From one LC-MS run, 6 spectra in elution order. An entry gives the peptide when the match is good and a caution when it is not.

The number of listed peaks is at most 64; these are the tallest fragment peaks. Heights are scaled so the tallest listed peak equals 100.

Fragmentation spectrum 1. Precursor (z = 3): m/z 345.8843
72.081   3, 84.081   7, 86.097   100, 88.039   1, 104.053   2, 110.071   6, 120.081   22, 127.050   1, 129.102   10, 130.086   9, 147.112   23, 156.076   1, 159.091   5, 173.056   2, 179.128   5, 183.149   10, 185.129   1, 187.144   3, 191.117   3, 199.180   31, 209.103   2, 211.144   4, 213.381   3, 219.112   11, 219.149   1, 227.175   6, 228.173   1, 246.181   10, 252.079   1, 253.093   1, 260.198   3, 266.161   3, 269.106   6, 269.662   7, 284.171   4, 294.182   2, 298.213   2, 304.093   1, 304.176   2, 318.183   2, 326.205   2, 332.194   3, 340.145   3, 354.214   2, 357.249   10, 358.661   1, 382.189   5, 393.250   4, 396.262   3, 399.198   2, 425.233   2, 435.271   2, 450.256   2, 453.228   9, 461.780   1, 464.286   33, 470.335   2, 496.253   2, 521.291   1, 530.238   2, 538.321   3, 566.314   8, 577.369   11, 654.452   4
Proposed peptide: IMHAILPLK (low, 50%); else LMHALLPIK (low, 50%)
These differ only by I and L, which have the same mass.
Fragment matches (first sequence):
72.081   3 "unknown", 84.081   7 "imm(K-NH3)", 86.097   100 "imm(L/I)", 88.039   1 "unknown", 104.053   2 "imm(M)", 110.071   6 "imm(H)", 120.081   22 "unknown", 127.050   1 "unknown", 129.102   10 "y1-H2O", 130.086   9 "y1-NH3", 147.112   23 "y1", 156.076   1 "unknown", 159.091   5 "unknown", 173.056   2 "unknown", 179.128   5 "y3²⁺", 183.149   10 "internal LP-CO", 185.129   1 "internal AI", 187.144   3 "unknown", 191.117   3 "unknown", 199.180   31 "internal IL-CO", 209.103   2 "internal HA", 211.144   4 "internal LP", 213.381   3 "unknown", 219.112   11 "unknown", 219.149   1 "unknown", 227.175   6 "internal IL", 228.173   1 "unknown", 246.181   10 "unknown", 252.079   1 "unknown", 253.093   1 "unknown", 260.198   3 "y2", 266.161   3 "unknown", 269.106   6 "internal MH", 269.662   7 "unknown", 284.171   4 "unknown", 294.182   2 "unknown", 298.213   2 "internal AIL", 304.093   1 "unknown", 304.176   2 "unknown", 318.183   2 "unknown", 326.205   2 "unknown", 332.194   3 "unknown", 340.145   3 "internal MHA", 354.214   2 "unknown", 357.249   10 "y3", 358.661   1 "unknown", 382.189   5 "b3", 393.250   4 "unknown", 396.262   3 "y7²⁺", 399.198   2 "unknown", 425.233   2 "a4", 435.271   2 "internal HAIL", 450.256   2 "unknown", 453.228   9 "b4", 461.780   1 "y8²⁺", 464.286   33 "unknown", 470.335   2 "y4", 496.253   2 "unknown", 521.291   1 "unknown", 530.238   2 "unknown", 538.321   3 "unknown", 566.314   8 "b5", 577.369   11 "unknown", 654.452   4 "y6"

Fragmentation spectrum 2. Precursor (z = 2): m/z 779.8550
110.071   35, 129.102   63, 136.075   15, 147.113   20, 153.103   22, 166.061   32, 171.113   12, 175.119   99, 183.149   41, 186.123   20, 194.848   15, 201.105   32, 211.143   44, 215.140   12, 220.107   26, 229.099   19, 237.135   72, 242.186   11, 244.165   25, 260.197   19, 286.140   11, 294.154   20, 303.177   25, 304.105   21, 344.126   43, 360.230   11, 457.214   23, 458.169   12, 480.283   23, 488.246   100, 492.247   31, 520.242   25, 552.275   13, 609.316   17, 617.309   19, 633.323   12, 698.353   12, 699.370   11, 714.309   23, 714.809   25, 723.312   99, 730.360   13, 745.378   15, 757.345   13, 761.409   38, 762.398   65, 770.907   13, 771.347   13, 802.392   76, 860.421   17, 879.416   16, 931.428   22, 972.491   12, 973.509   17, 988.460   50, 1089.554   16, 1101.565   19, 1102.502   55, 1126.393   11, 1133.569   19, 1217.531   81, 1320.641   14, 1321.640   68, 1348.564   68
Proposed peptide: LPMDNGEGQQWQR (high, 99%)
Fragment matches:
110.071   35 "unknown", 129.102   63 "unknown", 136.075   15 "unknown", 147.113   20 "unknown", 153.103   22 "unknown", 166.061   32 "unknown", 171.113   12 "unknown", 175.119   99 "y1", 183.149   41 "a2", 186.123   20 "unknown", 194.848   15 "unknown", 201.105   32 "internal PM-CO", 211.143   44 "b2", 215.140   12 "unknown", 220.107   26 "unknown", 229.099   19 "internal PM", 237.135   72 "unknown", 242.186   11 "unknown", 244.165   25 "unknown", 260.197   19 "unknown", 286.140   11 "unknown", 294.154   20 "unknown", 303.177   25 "y2", 304.105   21 "unknown", 344.126   43 "internal PMD", 360.230   11 "unknown", 457.214   23 "b4", 458.169   12 "internal PMDN", 480.283   23 "unknown", 488.246   100 "unknown", 492.247   31 "unknown", 520.242   25 "unknown", 552.275   13 "unknown", 609.316   17 "unknown", 617.309   19 "y4", 633.323   12 "unknown", 698.353   12 "unknown", 699.370   11 "unknown", 714.309   23 "y12-H2O²⁺", 714.809   25 "y12-NH3²⁺", 723.312   99 "y12²⁺", 730.360   13 "unknown", 745.378   15 "y5", 757.345   13 "unknown", 761.409   38 "unknown", 762.398   65 "unknown", 770.907   13 "unknown", 771.347   13 "prec-NH3²⁺", 802.392   76 "y6", 860.421   17 "unknown", 879.416   16 "unknown", 931.428   22 "y7", 972.491   12 "unknown", 973.509   17 "unknown", 988.460   50 "y8", 1089.554   16 "unknown", 1101.565   19 "unknown", 1102.502   55 "y9", 1126.393   11 "unknown", 1133.569   19 "unknown", 1217.531   81 "y10", 1320.641   14 "unknown", 1321.640   68 "unknown", 1348.564   68 "y11"

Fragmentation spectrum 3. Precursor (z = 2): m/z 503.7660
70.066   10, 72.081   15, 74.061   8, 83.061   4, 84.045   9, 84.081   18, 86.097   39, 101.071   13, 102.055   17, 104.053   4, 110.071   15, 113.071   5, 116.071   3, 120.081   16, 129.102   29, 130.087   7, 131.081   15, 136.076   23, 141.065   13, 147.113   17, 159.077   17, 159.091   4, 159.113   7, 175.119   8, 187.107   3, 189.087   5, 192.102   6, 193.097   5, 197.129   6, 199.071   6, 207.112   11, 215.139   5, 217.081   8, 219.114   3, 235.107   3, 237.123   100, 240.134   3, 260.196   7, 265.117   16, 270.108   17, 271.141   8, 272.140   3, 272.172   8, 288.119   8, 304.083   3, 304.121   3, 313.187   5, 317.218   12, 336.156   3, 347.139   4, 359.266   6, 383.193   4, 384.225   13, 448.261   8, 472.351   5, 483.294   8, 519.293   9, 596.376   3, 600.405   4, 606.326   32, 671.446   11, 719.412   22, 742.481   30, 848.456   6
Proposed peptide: ASELQIAM[Oxidation]K (fairly high, 95%)
Fragment matches:
70.066   10 "unknown", 72.081   15 "unknown", 74.061   8 "unknown", 83.061   4 "unknown", 84.045   9 "imm(E-H2O)", 84.081   18 "imm(K-NH3)", 86.097   39 "imm(L/I)", 101.071   13 "imm(Q)", 102.055   17 "imm(E)", 104.053   4 "imm(M)", 110.071   15 "unknown", 113.071   5 "unknown", 116.071   3 "unknown", 120.081   16 "unknown", 129.102   29 "y1-H2O", 130.087   7 "y1-NH3", 131.081   15 "a2", 136.076   23 "unknown", 141.065   13 "b2-H2O", 147.113   17 "y1", 159.077   17 "b2", 159.091   4 "unknown", 159.113   7 "unknown", 175.119   8 "unknown", 187.107   3 "unknown", 189.087   5 "unknown", 192.102   6 "unknown", 193.097   5 "unknown", 197.129   6 "unknown", 199.071   6 "unknown", 207.112   11 "unknown", 215.139   5 "unknown", 217.081   8 "unknown", 219.114   3 "unknown", 235.107   3 "unknown", 237.123   100 "unknown", 240.134   3 "unknown", 260.196   7 "unknown", 265.117   16 "unknown", 270.108   17 "b3-H2O", 271.141   8 "unknown", 272.140   3 "unknown", 272.172   8 "unknown", 288.119   8 "b3", 304.083   3 "unknown", 304.121   3 "unknown", 313.187   5 "internal QIA", 317.218   12 "unknown", 336.156   3 "unknown", 347.139   4 "unknown", 359.266   6 "unknown", 383.193   4 "b4-H2O", 384.225   13 "unknown", 448.261   8 "unknown", 472.351   5 "unknown", 483.294   8 "unknown", 519.293   9 "unknown", 596.376   3 "unknown", 600.405   4 "unknown", 606.326   32 "y5", 671.446   11 "unknown", 719.412   22 "y6", 742.481   30 "unknown", 848.456   6 "y7"
Probably mixed in: TYAAQLVLK/2 at m/z 503.80, with 260.196 (y2), 265.117 (b2), 336.156 (b3), 359.266 (y3), 472.351 (y4), 600.405 (y5), 671.446 (y6), 742.481 (y7)

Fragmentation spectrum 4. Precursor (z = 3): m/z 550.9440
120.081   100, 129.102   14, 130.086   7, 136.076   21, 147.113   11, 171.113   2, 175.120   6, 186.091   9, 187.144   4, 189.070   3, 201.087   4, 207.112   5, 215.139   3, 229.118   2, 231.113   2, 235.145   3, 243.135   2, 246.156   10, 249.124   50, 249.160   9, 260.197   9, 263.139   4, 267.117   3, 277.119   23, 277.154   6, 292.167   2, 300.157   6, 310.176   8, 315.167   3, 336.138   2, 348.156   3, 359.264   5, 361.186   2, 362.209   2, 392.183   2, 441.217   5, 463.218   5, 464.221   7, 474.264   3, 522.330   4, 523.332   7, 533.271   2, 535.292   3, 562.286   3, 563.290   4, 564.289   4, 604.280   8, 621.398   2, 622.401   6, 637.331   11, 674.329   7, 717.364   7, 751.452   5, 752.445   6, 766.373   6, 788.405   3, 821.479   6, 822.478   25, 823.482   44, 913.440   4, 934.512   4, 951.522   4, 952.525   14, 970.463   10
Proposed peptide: LYTTGVNNALYMYK (fairly high, 90%)
Fragment matches:
120.081   100 "unknown", 129.102   14 "y1-H2O", 130.086   7 "y1-NH3", 136.076   21 "imm(Y)", 147.113   11 "y1", 171.113   2 "unknown", 175.120   6 "unknown", 186.091   9 "unknown", 187.144   4 "unknown", 189.070   3 "unknown", 201.087   4 "unknown", 207.112   5 "unknown", 215.139   3 "unknown", 229.118   2 "unknown", 231.113   2 "unknown", 235.145   3 "unknown", 243.135   2 "unknown", 246.156   10 "unknown", 249.124   50 "unknown", 249.160   9 "a2", 260.197   9 "unknown", 263.139   4 "unknown", 267.117   3 "unknown", 277.119   23 "unknown", 277.154   6 "b2", 292.167   2 "y2-H2O", 300.157   6 "unknown", 310.176   8 "y2", 315.167   3 "unknown", 336.138   2 "unknown", 348.156   3 "unknown", 359.264   5 "unknown", 361.186   2 "unknown", 362.209   2 "unknown", 392.183   2 "unknown", 441.217   5 "y3", 463.218   5 "unknown", 464.221   7 "unknown", 474.264   3 "unknown", 522.330   4 "unknown", 523.332   7 "unknown", 533.271   2 "unknown", 535.292   3 "unknown", 562.286   3 "unknown", 563.290   4 "unknown", 564.289   4 "unknown", 604.280   8 "y4", 621.398   2 "unknown", 622.401   6 "unknown", 637.331   11 "unknown", 674.329   7 "unknown", 717.364   7 "y5", 751.452   5 "unknown", 752.445   6 "unknown", 766.373   6 "unknown", 788.405   3 "y6", 821.479   6 "unknown", 822.478   25 "unknown", 823.482   44 "unknown", 913.440   4 "unknown", 934.512   4 "unknown", 951.522   4 "unknown", 952.525   14 "unknown", 970.463   10 "unknown"

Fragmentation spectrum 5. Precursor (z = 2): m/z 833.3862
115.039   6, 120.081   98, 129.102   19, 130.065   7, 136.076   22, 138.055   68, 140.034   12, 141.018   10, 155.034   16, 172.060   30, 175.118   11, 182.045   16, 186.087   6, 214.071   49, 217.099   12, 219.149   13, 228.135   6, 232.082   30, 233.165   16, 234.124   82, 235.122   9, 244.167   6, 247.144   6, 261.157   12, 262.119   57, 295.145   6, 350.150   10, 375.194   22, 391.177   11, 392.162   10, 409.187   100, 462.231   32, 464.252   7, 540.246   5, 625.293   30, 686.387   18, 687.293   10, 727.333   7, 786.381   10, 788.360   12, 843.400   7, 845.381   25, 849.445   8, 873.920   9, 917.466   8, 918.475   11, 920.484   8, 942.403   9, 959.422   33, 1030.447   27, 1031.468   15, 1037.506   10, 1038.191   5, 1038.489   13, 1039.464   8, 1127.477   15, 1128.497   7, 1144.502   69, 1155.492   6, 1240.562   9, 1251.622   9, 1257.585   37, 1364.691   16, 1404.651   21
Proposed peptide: NFFINANGYYSGGNK (high, 99%)
Fragment matches:
115.039   6 "unknown", 120.081   98 "imm(F)", 129.102   19 "y1-H2O", 130.065   7 "unknown", 136.076   22 "imm(Y)", 138.055   68 "unknown", 140.034   12 "unknown", 141.018   10 "unknown", 155.034   16 "unknown", 172.060   30 "unknown", 175.118   11 "unknown", 182.045   16 "unknown", 186.087   6 "internal NA", 214.071   49 "unknown", 217.099   12 "unknown", 219.149   13 "unknown", 228.135   6 "internal IN", 232.082   30 "unknown", 233.165   16 "unknown", 234.124   82 "a2", 235.122   9 "unknown", 244.167   6 "unknown", 247.144   6 "unknown", 261.157   12 "y2", 262.119   57 "b2", 295.145   6 "internal FF", 350.150   10 "unknown", 375.194   22 "unknown", 391.177   11 "b3-H2O", 392.162   10 "b3-NH3", 409.187   100 "b3", 462.231   32 "y5", 464.252   7 "unknown", 540.246   5 "unknown", 625.293   30 "y6", 686.387   18 "unknown", 687.293   10 "unknown", 727.333   7 "unknown", 786.381   10 "unknown", 788.360   12 "y7", 843.400   7 "unknown", 845.381   25 "y8", 849.445   8 "unknown", 873.920   9 "unknown", 917.466   8 "unknown", 918.475   11 "unknown", 920.484   8 "unknown", 942.403   9 "y9-NH3", 959.422   33 "y9", 1030.447   27 "unknown", 1031.468   15 "unknown", 1037.506   10 "unknown", 1038.191   5 "unknown", 1038.489   13 "unknown", 1039.464   8 "unknown", 1127.477   15 "y11-NH3", 1128.497   7 "unknown", 1144.502   69 "y11", 1155.492   6 "unknown", 1240.562   9 "y12-NH3", 1251.622   9 "unknown", 1257.585   37 "y12", 1364.691   16 "unknown", 1404.651   21 "y13"

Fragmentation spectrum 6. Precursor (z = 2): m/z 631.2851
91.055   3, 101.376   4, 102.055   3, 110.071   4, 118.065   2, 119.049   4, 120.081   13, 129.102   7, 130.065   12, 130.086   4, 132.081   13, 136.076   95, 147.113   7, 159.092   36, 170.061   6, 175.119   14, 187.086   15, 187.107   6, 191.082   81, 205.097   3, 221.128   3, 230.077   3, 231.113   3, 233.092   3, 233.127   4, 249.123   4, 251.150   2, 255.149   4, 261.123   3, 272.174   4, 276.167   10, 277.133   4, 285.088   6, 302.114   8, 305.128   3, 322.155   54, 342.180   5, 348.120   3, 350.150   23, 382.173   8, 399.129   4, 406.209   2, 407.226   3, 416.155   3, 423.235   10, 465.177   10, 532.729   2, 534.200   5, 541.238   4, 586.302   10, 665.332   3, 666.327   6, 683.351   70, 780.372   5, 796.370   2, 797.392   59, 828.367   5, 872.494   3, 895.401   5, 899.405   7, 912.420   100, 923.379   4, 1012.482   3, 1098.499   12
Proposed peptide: YWDNPYFTR (high, 99%)
Fragment matches:
91.055   3 "unknown", 101.376   4 "unknown", 102.055   3 "unknown", 110.071   4 "unknown", 118.065   2 "unknown", 119.049   4 "unknown", 120.081   13 "imm(F)", 129.102   7 "unknown", 130.065   12 "unknown", 130.086   4 "unknown", 132.081   13 "unknown", 136.076   95 "imm(Y)", 147.113   7 "unknown", 159.092   36 "imm(W)", 170.061   6 "unknown", 175.119   14 "y1", 187.086   15 "unknown", 187.107   6 "unknown", 191.082   81 "unknown", 205.097   3 "unknown", 221.128   3 "internal FT-CO", 230.077   3 "internal DN", 231.113   3 "internal FT-H2O", 233.092   3 "unknown", 233.127   4 "internal PY-CO", 249.123   4 "internal FT", 251.150   2 "unknown", 255.149   4 "unknown", 261.123   3 "internal PY", 272.174   4 "unknown", 276.167   10 "y2", 277.133   4 "unknown", 285.088   6 "unknown", 302.114   8 "internal WD", 305.128   3 "unknown", 322.155   54 "a2", 342.180   5 "y5²⁺", 348.120   3 "unknown", 350.150   23 "b2", 382.173   8 "unknown", 399.129   4 "unknown", 406.209   2 "y3-NH3", 407.226   3 "unknown", 416.155   3 "internal WDN", 423.235   10 "y3", 465.177   10 "b3", 532.729   2 "unknown", 534.200   5 "unknown", 541.238   4 "y8-NH3²⁺", 586.302   10 "y4", 665.332   3 "unknown", 666.327   6 "y5-NH3", 683.351   70 "y5", 780.372   5 "y6-NH3", 796.370   2 "unknown", 797.392   59 "y6", 828.367   5 "unknown", 872.494   3 "unknown", 895.401   5 "y7-NH3", 899.405   7 "unknown", 912.420   100 "y7", 923.379   4 "unknown", 1012.482   3 "unknown", 1098.499   12 "y8"

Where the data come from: The sample material stems from Maribacter sp. MAR_2009_72. The proteins had been digested by trypsin. The instrument in this experiment was Q Exactive HF; ions were fragmented by HCD.